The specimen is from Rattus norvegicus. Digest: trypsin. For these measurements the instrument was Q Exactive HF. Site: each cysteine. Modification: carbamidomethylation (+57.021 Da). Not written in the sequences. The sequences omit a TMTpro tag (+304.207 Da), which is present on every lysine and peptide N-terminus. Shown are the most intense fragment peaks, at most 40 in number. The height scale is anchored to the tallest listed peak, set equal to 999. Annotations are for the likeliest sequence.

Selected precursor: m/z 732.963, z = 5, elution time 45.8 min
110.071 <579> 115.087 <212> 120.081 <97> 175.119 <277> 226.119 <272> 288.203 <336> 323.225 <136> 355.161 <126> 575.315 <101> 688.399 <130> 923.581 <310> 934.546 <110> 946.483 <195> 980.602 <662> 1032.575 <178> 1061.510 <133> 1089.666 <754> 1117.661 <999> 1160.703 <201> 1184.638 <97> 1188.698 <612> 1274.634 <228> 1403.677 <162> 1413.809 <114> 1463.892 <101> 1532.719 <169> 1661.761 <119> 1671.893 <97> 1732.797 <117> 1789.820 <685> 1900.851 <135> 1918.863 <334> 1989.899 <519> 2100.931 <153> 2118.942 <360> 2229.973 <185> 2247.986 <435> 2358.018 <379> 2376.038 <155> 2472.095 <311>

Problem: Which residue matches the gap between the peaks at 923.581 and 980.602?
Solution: Here the gap is 57.021, a match for glycine (G) with its residue mass of 57.021.

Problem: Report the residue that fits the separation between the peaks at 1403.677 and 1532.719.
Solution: Between the peaks lies a gap of 129.042, matching glutamate (E), for which the residue mass is 129.043.

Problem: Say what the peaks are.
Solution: {"immonium H": 110.071, "y(1)": 175.119, "PQ internal": 226.119, "y(2)": 288.203, "PQE internal": 355.161, "y(5)": 575.315, "y(6)": 688.399, "b(3)": 923.581, "y(8)": 946.483, "b(4)": 980.602, "y(9)": 1061.510, "a(5)": 1089.666, "b(5)": 1117.661, "a(6)": 1160.703, "b(6)": 1188.698, "y(11)": 1274.634, "y(12)": 1403.677, "b(8)": 1413.809, "y(13)": 1532.719, "y(14)": 1661.761, "b(10)": 1671.893, "y(15)": 1732.797, "y(16)": 1789.820, "y(17)-H2O": 1900.851, "y(17)": 1918.863, "y(18)": 1989.899, "y(19)-H2O": 2100.931, "y(19)": 2118.942, "y(20)-H2O": 2229.973, "y(20)": 2247.986, "y(21)-H2O": 2358.018, "y(21)": 2376.038}

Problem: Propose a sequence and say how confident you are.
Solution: KADGHAPQEEAEGAEEEGRDEELASELR
Est. probability: 99%

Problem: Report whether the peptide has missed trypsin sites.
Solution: Missed sites: 2, after K1 and R19.